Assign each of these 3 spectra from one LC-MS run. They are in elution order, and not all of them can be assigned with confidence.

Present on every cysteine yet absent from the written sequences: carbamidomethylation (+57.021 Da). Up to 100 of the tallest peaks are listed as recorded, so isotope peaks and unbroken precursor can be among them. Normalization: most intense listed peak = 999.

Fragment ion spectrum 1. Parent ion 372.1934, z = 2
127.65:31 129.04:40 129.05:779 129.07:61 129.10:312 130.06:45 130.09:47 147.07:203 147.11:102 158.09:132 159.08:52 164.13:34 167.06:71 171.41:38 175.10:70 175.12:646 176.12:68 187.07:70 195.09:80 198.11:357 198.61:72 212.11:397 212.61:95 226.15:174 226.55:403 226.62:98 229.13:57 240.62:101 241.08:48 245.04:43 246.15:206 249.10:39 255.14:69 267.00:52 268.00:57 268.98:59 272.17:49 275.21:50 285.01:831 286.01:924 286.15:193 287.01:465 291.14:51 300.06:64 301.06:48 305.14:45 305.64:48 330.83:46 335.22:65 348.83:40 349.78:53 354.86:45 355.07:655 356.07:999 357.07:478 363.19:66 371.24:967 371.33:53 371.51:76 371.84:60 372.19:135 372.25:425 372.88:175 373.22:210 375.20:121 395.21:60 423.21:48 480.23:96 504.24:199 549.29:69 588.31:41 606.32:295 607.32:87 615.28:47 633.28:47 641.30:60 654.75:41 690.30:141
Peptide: unknown

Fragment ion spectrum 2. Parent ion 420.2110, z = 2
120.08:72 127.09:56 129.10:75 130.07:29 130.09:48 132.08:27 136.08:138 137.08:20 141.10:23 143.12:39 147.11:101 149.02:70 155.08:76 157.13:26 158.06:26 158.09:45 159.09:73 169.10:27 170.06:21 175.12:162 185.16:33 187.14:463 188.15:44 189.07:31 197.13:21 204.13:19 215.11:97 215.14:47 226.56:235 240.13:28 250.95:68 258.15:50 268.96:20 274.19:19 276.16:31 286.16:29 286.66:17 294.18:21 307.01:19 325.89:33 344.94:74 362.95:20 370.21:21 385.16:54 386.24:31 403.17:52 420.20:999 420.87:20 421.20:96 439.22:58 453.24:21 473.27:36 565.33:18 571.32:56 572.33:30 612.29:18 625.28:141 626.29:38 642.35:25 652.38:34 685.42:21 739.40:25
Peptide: TIADYEK, 30%; other, 70%
Marked peaks: a2 (187.14), y5 (625.28), imm(Y) (136.08), y1 (147.11), y1-H2O (129.10), y3 (439.22), y2-H2O (258.15), y1-NH3 (130.09), b2 (215.14), a2 M+1 (188.15), y2 (276.16), b2-H2O (197.13), imm(Y) M+1 (137.08)

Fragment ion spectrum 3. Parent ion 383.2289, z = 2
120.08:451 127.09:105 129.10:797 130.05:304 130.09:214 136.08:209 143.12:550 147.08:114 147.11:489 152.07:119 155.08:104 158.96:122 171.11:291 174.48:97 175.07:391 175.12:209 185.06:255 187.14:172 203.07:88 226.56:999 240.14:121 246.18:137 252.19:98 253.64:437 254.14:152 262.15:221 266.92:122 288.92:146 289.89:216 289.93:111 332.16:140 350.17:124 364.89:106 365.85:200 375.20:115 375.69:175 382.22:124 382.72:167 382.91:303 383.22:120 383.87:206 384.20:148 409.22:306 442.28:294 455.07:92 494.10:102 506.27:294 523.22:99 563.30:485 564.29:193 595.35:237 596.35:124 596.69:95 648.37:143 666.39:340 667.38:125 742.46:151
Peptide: VATTFVK, 45%; other, 55%
Marked peaks: y1-H2O (129.10), a2 (143.12), y1 (147.11), imm(F) (120.08), y6 (666.39), b2 (171.11), y5 (595.35), y1-NH3 (130.09), y6-H2O (648.37), internal TTF-H2O (332.16), y2 (246.18), internal TTF (350.17), y5 M+1 (596.35)

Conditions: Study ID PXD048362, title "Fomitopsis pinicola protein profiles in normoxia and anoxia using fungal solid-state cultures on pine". This sample is of Fomitopsis pinicola origin. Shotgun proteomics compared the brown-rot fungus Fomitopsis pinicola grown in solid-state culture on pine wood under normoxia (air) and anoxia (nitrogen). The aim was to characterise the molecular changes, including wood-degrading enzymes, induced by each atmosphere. Proteins were subjected to digestion with trypsin. Recorded on Orbitrap Exploris 480.